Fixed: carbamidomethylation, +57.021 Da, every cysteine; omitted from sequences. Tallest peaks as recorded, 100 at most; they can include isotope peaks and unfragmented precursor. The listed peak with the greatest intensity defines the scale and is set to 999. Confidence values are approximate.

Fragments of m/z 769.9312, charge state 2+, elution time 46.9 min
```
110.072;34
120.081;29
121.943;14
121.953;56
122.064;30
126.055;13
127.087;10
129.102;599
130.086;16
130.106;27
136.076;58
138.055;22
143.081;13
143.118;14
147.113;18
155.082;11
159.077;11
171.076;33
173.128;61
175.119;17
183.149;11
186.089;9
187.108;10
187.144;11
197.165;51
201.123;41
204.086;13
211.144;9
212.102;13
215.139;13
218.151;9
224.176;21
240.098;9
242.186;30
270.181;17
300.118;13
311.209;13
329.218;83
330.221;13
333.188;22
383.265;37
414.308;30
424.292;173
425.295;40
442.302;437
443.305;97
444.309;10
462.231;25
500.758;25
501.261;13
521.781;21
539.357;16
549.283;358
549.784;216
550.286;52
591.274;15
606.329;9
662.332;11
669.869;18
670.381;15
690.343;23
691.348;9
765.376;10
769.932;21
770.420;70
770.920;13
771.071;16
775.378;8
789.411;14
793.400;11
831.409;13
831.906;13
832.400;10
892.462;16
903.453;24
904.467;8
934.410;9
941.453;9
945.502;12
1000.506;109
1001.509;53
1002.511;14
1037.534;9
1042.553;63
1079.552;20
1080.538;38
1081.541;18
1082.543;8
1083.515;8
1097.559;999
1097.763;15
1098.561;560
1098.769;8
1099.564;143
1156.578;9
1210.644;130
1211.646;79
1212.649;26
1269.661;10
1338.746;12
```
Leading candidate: SLKLPPNVVEESAR
P(correct): 0.99
Modified residues: none; Molecular formula: C67H115N19O22; Mass error: +0.9 ppm; Matched intensity: 72%; Cleavages seen: 11 of 13; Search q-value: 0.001; Precursor neutral mass: 1537.848 Da; Residues whose order the peaks leave open: S1-L2, S12-A13
Assigned peaks: 159.077: int(SA), 173.128: a2+, 175.119: y1+, 183.149: int(LP-CO), 201.123: b2+, 211.144: int(LP), 212.102: int(PN), 242.186: int(LK), 311.209: b3-H2O+, 329.218: b3+, 330.221: b3+ isotope, 333.188: y3+, 414.308: a4+, 424.292: b4-H2O+, 425.295: b4-H2O+ isotope, 442.302: b4+, 443.305: b4+ isotope, 444.309: b4+ 2nd isotope, 462.231: y4+, 500.758: y9++, 501.261: y9++ isotope, 539.357: b5+, 549.283: y10++, 549.784: y10++ isotope, 550.286: y10++ 2nd isotope, 591.274: y5+, 669.869: y12++, 690.343: y6+, 691.348: y6+ isotope, 769.932: precursor++, 789.411: y7+, 903.453: y8+, 1000.506: y9+, 1001.509: y9+ isotope, 1002.511: y9+ 2nd isotope, 1079.552: y10-H2O+, 1080.538: y10-NH3+, 1081.541: y10-NH3+ isotope, 1082.543: y10-NH3+ 2nd isotope, 1097.559: y10+, 1098.561: y10+ isotope, 1099.564: y10+ 2nd isotope, 1210.644: y11+, 1211.646: y11+ isotope, 1212.649: y11+ 2nd isotope, 1338.746: y12+

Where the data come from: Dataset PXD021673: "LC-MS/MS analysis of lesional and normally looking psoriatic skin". Species of origin: Homo sapiens. Sample details: material: healthy skin; clinical group: healthy volunteer. The proteins had been digested by trypsin. Spectra were recorded on Q Exactive using HCD fragmentation.